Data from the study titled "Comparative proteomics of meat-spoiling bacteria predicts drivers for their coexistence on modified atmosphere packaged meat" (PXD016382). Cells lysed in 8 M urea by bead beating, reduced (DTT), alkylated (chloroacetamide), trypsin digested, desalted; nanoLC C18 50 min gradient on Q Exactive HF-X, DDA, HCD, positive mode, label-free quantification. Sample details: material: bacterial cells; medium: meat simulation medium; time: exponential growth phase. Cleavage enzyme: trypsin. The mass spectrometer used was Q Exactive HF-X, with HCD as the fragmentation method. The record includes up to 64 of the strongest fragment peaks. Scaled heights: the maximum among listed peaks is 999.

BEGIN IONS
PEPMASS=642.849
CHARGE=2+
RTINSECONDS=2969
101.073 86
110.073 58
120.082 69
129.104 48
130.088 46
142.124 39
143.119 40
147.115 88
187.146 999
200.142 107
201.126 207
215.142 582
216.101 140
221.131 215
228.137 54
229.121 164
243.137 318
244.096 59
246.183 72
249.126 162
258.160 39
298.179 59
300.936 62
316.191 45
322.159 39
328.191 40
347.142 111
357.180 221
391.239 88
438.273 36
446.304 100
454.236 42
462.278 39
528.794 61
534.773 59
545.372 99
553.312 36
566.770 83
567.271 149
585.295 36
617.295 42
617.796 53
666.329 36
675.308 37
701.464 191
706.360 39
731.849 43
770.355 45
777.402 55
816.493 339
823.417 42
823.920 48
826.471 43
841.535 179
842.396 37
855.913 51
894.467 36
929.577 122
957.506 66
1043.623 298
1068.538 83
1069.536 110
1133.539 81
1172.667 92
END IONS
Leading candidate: DIVMNHLAPFK (90%)
Molecular formula: C59H93N15O15S | Calculated monoisotopic mass: 1283.6696 Da | Intensity explained: 15% | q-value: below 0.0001 | Protein match: Multifunctional fusion protein (murI, A0ABP2B836) | Taxon: Leuconostoc gasicomitatum
Annotation: Imm-H = 110.073, Imm-F = 120.082, y1-H2O = 129.104, y1-NH3 = 130.088, y1 = 147.115, a2 = 201.126, b2 = 229.121, b3 = 328.191, y3 = 391.239, y4 = 462.278, y9++ = 528.794, b7 = 823.417, y7 = 826.471, b8 = 894.467, y8 = 957.506
Likely co-fragmented peptide: IENLDGVVTVVK (2+), giving b2 = 243.137, y2 = 246.183, b3 = 357.180, y4 = 446.304, y5 = 545.372, b5 = 585.295, y7 = 701.464, y8 = 816.493, y9 = 929.577, y10 = 1043.623, y11 = 1172.667